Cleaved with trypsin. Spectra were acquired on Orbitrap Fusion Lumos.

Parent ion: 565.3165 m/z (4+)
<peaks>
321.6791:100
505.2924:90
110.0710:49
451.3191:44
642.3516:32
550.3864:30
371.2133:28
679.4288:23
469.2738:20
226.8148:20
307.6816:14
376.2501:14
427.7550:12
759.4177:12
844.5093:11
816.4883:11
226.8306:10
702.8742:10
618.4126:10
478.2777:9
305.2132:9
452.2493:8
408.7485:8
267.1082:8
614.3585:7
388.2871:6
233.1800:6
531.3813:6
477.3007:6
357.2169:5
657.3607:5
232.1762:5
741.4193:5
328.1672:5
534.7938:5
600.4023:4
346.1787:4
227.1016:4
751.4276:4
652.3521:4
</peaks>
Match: [+304.2071]-AEHVLTMLNEHEVK[+304.2071] [99%]
Elemental formula: C87[13C]14H166N22[15N]4O29S
Monoisotopic mass: 2257.2386 Da
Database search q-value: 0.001
Precursor neutral mass: 2257.237 Da
Stretches of unproven order: M7-N9
What each peak is:
m/z 451.32: y1
m/z 550.39: y2
m/z 679.43: y3
m/z 816.49: y4
m/z 408.75: y4++
m/z 652.35: y8++
m/z 702.87: y9++
m/z 759.42: y10++
m/z 376.25: b1
m/z 505.29: b2
m/z 642.35: b3
m/z 321.68: b3++
m/z 741.42: b4
m/z 371.21: b4++
m/z 427.76: b5++
m/z 478.28: b6++
m/z 657.36: b9++
m/z 469.27: b6-H2O++
m/z 534.79: b7-H2O++
m/z 477.30: a2
m/z 614.36: a3
m/z 267.11: int. EH
m/z 328.17: int. LTM-H2O
m/z 346.18: int. LTM
m/z 110.07: imm H
m/z 305.21: whole tag